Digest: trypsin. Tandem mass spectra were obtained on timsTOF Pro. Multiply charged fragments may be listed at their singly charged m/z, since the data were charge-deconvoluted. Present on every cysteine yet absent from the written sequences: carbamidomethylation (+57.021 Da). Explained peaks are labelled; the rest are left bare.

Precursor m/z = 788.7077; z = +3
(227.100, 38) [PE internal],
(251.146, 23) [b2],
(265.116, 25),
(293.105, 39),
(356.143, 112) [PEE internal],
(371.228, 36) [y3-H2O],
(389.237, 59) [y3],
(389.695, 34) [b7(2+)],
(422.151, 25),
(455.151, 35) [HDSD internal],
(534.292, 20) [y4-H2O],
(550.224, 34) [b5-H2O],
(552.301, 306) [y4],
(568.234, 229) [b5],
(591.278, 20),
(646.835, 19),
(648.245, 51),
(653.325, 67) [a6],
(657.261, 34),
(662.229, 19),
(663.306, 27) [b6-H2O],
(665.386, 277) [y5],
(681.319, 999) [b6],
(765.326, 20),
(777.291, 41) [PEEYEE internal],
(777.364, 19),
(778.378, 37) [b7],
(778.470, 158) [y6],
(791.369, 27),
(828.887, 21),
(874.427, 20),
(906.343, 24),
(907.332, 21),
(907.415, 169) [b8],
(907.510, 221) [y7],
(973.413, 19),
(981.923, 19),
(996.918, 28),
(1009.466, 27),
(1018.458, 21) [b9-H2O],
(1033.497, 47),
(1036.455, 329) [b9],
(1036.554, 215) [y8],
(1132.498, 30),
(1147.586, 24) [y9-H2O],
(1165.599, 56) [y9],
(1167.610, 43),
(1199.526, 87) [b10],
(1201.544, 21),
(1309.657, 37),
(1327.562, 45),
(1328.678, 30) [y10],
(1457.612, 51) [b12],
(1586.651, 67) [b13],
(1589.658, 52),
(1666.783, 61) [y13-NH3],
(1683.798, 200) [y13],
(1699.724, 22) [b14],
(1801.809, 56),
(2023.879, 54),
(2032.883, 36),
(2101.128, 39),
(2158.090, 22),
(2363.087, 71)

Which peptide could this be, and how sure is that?
IHDSDIPEEYEEELLYEIK [0.99]

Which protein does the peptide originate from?
Disintegrin and metalloproteinase domain-containing protein 7 (Adam7, O35227), residues 46 to 64.